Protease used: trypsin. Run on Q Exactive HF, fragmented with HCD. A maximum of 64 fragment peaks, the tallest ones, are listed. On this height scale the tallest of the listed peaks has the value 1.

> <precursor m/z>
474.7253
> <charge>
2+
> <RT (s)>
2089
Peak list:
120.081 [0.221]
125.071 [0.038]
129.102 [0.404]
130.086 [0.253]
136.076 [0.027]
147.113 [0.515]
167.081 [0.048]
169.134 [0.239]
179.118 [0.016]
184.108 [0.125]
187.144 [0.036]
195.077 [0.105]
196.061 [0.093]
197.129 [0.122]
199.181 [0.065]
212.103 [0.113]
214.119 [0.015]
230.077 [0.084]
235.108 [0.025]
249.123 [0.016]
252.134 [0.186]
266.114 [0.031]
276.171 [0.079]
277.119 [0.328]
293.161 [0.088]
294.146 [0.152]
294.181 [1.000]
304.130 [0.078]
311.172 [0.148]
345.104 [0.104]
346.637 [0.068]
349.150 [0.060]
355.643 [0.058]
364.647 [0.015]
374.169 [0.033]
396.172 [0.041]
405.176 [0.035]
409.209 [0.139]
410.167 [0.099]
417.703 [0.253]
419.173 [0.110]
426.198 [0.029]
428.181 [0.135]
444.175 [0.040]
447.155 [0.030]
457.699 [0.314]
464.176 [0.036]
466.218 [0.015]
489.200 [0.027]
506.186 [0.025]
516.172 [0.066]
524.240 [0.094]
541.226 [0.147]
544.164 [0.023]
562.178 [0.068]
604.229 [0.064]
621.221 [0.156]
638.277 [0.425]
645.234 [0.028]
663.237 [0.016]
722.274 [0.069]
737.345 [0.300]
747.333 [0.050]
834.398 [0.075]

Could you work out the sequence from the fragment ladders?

The 2+ precursor at m/z 474.7253 corresponds to a neutral mass of 947.436 Da.

y series, C-terminal residue first, counted from water plus a proton (19.018):
y1 147.113: +128.095 = K
y2 294.181: +147.068 = F
y3 409.209: +115.028 = D
y4 524.240: +115.031 = D
y5 638.277: +114.037 = N
y6 737.345: +99.068 = V
y7 834.398: +97.053 = P
From the last y ion up to MH+: 114.05 = N

From a start of one proton (1.007), the b ions read from the N-terminal end:
b2 212.103: +211.096 = a gap that could be N + P
b3 311.172: +99.069 = V

Answer: the peptide is NPVNDDFK, with calculated mass 947.435 Da.

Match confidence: 99%
Annotated peaks: 147.11 = y1+, 294.18 = y2+, 409.21 = y3+, 524.24 = y4+, 638.28 = y5+, 737.35 = y6+, 834.40 = y7+, 417.70 = y7++, 212.10 = b2+, 311.17 = b3+, 129.10 = y1-H2O+, 130.09 = y1-NH3+, 276.17 = y2-H2O+, 195.08 = b2-NH3+, 293.16 = b3-H2O+, 294.15 = b3-NH3+, 184.11 = a2+, 169.13 = int(PV-CO), 197.13 = int(PV), 214.12 = int(VN), 230.08 = int(ND), 345.10 = int(NDD), 426.20 = int(PVND), 444.18 = int(VNDD), 541.23 = int(PVNDD), 120.08 = imm F